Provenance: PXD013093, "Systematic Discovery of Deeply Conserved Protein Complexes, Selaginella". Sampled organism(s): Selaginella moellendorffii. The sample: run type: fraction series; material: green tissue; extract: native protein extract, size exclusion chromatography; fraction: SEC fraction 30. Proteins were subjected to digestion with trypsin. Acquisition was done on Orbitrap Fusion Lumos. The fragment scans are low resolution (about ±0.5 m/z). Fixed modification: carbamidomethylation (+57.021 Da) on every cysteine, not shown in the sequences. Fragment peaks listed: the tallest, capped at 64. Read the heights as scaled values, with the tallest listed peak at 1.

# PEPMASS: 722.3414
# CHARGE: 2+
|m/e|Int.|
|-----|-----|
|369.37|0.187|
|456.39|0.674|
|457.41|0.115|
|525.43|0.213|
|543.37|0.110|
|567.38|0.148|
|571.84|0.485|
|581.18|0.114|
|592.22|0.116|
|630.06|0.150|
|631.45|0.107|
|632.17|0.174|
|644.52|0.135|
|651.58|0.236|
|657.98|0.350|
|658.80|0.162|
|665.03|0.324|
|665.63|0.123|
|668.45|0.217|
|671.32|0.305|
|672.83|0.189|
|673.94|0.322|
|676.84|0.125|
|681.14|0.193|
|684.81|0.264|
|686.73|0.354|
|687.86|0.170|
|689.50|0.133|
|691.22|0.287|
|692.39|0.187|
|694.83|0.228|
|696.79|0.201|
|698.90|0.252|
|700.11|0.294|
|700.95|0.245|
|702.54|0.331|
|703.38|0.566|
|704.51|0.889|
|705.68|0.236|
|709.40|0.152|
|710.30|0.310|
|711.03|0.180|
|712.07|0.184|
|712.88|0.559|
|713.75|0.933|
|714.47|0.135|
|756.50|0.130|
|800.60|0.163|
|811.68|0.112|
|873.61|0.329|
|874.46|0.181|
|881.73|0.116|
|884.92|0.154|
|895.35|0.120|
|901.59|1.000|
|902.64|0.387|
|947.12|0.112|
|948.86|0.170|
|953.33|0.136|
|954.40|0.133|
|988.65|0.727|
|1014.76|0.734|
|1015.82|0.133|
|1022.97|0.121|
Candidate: DADKLTNDDSPPR
Confidence: 0.99
Modifications: none
Chemical formula: C58H94N18O25
Explained intensity: 38%
Bond coverage: 7 of 12
From protein: Uncharacterized protein (SELMODRAFT_445928, D8SMD2)
Location: 109-121
Neutral mass: 1442.668 Da
Residues the ladder does not order: A2-K4, N7-D8, P11-R13
Labelled peaks: 901.59 (y8), 713.75 (precursor-18(2+)), 1014.76 (y9), 988.65 (b9), 456.39 (y4), 902.64 (y8+i), 873.61 (b8), 665.03 (y12(2+)), 668.45 (y6-18), 525.43 (b5-18), 369.37 (y3), 874.46 (b8+i), 800.60 (y7), 644.52 (b6), 1015.82 (y9+i), 457.41 (y4+i), 543.37 (b5)